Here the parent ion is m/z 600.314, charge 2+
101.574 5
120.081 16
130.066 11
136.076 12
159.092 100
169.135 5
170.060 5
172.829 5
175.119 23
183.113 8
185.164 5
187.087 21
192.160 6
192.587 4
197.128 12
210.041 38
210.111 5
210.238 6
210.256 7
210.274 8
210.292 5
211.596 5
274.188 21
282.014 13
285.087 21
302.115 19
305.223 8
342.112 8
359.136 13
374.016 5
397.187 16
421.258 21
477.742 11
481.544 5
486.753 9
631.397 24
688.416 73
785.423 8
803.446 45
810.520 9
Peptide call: [Gln->pyro-Glu]-QVWDGPLFVR - 99%
Mods: cyclisation to pyroglutamate on the N-terminus | Molecular formula: C58H82N14O14 | Theoretical neutral mass: 1198.6135 Da | Backbone bonds with an ion: 6 of 9 | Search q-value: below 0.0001 | Observed mass: 1198.613 Da | Residues whose order the peaks leave open: Q1-W3, P6-L7
Fragment annotation: [(120.08, "imm F"), (159.09, "imm W"), (175.12, "y1"), (183.11, "a2"), (274.19, "y2"), (302.12, "int WD"), (359.14, "int WDG"), (397.19, "b3"), (421.26, "y3"), (486.75, "y8-NH3++"), (631.40, "y5"), (688.42, "y6"), (785.42, "y7-H2O"), (803.45, "y7")]

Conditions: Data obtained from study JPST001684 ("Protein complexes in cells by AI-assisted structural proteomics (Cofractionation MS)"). Sample source (organism): Bacillus subtilis subsp. subtilis str. 168. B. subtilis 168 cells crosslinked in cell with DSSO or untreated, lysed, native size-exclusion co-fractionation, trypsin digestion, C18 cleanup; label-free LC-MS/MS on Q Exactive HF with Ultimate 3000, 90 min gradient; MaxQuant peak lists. Sample conditions: strain: 168. Protease: trypsin.